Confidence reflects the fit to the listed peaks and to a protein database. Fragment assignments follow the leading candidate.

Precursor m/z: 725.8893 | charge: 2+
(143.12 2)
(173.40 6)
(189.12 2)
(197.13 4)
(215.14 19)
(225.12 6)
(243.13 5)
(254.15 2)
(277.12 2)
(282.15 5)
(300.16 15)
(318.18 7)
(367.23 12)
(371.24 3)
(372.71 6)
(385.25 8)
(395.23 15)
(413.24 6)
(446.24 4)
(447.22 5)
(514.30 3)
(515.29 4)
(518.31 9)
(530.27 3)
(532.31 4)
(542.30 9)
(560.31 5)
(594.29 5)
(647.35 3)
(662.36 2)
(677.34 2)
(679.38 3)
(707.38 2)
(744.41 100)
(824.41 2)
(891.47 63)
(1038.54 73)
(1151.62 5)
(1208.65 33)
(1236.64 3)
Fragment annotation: [(215.14, "y2 +PV"), (371.24, "y3 +R"), (518.31, "y4 +F"), (647.35, "y5 +E"), (744.41, "y6 +P"), (372.71, "y6 2+"), (891.47, "y7 +F"), (446.24, "y7 2+"), (1038.54, "y8 +F"), (1151.62, "y9 +L"), (1208.65, "y10 +G"), (243.13, "b2 +EI"), (300.16, "b3 +G"), (413.24, "b4 +L"), (560.31, "b5 +F"), (707.38, "b6 +F"), (1236.64, "b10"), (197.13, "y2-H2O"), (225.12, "b2-H2O"), (282.15, "b3-H2O"), (395.23, "b4-H2O"), (542.30, "b5-H2O"), (385.25, "a4"), (532.31, "a5"), (679.38, "a6"), (277.12, "int EF"), (318.18, "int GLF"), (530.27, "int PEFR")]
Peptide call: EIGLFFPEFRPV
Assignment confidence: 0.99
Elemental formula: C72H103N15O17
Theoretical neutral mass: 1449.7656 Da
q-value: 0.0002
Protein: Nucleoside diphosphate kinase (ndk, A0A0D8FYY3)
Residues: 127-138
Precursor neutral mass: 1449.764 Da

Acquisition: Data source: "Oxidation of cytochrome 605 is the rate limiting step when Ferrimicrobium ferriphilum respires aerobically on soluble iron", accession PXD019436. Species sampled: Ferrimicrobium acidiphilum DSM 19497. The sample: run type: fraction series; strain: DSM 19497; material: cells; fraction: basic reverse phase fraction 03. Proteolysis was carried out with trypsin. Tandem mass spectra were obtained on Orbitrap Fusion by means of HCD fragmentation.